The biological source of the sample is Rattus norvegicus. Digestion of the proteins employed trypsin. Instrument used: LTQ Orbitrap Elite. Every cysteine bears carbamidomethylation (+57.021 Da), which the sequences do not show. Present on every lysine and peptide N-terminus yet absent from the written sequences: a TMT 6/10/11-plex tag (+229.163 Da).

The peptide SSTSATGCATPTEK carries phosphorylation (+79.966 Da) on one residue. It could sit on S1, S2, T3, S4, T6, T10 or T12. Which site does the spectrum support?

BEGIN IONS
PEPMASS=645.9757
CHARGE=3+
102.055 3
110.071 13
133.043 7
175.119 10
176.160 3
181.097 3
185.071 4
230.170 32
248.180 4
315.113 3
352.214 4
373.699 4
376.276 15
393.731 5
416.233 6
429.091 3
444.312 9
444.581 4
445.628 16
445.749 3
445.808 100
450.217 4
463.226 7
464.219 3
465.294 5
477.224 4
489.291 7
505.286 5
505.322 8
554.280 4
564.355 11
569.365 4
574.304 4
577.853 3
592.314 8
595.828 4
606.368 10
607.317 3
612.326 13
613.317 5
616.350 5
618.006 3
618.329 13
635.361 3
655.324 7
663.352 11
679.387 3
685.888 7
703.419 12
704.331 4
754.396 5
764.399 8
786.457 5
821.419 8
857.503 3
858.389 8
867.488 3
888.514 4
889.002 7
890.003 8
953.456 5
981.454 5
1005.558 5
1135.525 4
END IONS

T10 is the site: SSTSATGCAT(ph)PTEK. The evidence from y4++ at 352.214, y3+ at 606.368 and y4+ at 703.419 fits T10 and not T12. A fit to b6+ at 764.399, b7+ at 821.419 and b8+ at 981.454 is obtained with T10 and not with T6. T10, not S4, is consistent with b4+ at 592.314, b5+ at 663.352 and b6+ at 764.399.

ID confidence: 99%
Peak annotations:
376.276,y1+
505.322,y2+
606.368,y3+
703.419,y4+
352.214,y4++
505.286,b3+
592.314,b4+
663.352,b5+
764.399,b6+
821.419,b7+
981.454,b8+
786.457,y5-H3PO4+
393.731,y5-H3PO4++
857.503,y6-H3PO4+
574.304,b4-H2O+
1135.525,b10-H3PO4+
635.361,a5+
953.456,a8+
613.317,precursor-H3PO4+++
102.055,immonium E
133.043,immonium C(cam)
230.170,whole tag